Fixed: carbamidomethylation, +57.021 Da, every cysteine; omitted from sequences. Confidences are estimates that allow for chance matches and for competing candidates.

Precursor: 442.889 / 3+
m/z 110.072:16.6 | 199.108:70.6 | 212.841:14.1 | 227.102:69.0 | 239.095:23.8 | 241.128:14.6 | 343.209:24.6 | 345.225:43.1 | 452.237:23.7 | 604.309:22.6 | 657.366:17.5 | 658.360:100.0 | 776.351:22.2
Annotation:
345.225,y3
604.309,y6
776.351,y8
452.237,b4
241.128,b2-17
110.072,H immonium
Candidate: TRHGVGDGSDLGR [90%]
Modifications: none
Formula: C52H87N21O20
Calculated monoisotopic mass: 1325.6436 Da
Bond coverage: 4 of 12
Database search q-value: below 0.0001
Precursor neutral mass: 1325.645 Da
Stretches of unproven order: T1-G4, G6-D7, G8-D10, L11-R13

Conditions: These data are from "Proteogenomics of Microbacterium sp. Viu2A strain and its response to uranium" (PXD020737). Source species: Microbacterium sp. Sample details: strain: Viu2A. The proteins underwent trypsin digestion. Acquisition instrument: Q Exactive HF.